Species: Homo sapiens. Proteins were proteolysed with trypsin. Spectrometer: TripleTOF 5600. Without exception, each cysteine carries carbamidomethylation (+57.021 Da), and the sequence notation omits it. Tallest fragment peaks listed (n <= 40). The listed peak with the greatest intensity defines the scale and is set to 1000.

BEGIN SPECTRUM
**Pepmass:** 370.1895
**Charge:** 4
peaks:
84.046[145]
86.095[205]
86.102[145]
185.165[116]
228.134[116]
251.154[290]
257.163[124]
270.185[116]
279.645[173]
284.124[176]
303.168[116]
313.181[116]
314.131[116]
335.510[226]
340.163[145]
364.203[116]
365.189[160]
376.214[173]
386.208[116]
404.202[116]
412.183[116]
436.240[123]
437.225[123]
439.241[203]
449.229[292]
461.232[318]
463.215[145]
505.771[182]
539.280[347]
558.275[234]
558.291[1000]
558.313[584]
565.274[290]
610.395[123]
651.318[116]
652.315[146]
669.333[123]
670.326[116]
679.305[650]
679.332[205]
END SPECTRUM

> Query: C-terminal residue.
Lysine, K.

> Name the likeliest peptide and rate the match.
IHNAENIQPGEQK (98%)

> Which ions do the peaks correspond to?
y4+ at 461.232; y5+ at 558.291; y5++ at 279.645; b2+ at 251.154; b3+ at 365.189; b5+ at 565.274; b6+ at 679.305; b6++ at 340.163; y3-H2O+ at 386.208; y6-NH3+ at 669.333; a6+ at 651.318; int(NI) at 228.134; int(PGE) at 284.124; int(QPGE) at 412.183; immonium L/I at 86.095

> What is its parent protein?
Eukaryotic translation initiation factor 4 gamma 1 (EIF4G1, Q04637), residues 581 to 593.